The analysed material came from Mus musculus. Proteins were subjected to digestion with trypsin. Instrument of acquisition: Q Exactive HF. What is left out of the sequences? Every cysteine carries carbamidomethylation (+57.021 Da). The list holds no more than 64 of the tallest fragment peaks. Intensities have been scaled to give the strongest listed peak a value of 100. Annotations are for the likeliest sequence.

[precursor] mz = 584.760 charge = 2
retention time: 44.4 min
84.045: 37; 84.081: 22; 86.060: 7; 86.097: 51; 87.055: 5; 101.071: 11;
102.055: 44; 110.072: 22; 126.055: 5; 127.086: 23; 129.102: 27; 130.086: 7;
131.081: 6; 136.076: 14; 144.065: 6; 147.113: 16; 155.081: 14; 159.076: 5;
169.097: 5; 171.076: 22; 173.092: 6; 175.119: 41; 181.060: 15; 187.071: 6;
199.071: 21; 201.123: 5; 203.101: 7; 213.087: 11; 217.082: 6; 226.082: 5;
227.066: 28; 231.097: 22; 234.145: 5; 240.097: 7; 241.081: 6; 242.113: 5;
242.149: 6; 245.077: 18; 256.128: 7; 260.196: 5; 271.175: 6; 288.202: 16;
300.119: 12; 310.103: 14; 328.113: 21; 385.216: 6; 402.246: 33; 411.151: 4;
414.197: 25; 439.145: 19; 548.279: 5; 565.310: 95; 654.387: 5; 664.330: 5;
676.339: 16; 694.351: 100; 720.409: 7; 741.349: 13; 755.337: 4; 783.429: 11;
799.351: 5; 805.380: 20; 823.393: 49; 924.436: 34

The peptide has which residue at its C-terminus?
R (arginine).

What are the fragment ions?
immonium E-H2O at 84.05 | immonium L/I at 86.10 | immonium N at 87.06 | a_1+ at 102.06 | immonium Y at 136.08 | y_1+ at 175.12 | internal-TE-CO at 203.10 | internal-TE-H2O at 213.09 | a_2+ at 217.08 | b_2-H2O+ at 227.07 | internal-TE at 231.10 | b_2+ at 245.08 | y_2-NH3+ at 271.18 | y_2+ at 288.20 | b_3-H2O+ at 328.11 | y_3-NH3+ at 385.22 | y_3+ at 402.25 | y_4-NH3+ at 548.28 | y_4+ at 565.31 | y_5-H2O+ at 676.34 | y_5+ at 694.35 | y_6-H2O+ at 805.38 | y_6+ at 823.39 | y_7+ at 924.44

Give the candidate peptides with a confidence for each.
EDTEEYNLR (0.99)

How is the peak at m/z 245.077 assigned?
The peak at m/z 245.077 comes from b_2+, that is, the first 2 residues (ED), charge 1+.

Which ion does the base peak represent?
The peak at m/z 694.351 belongs to y_5+, i.e. the last 5 residues (EYNLR), charge 1+.

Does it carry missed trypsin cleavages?
Count: 0.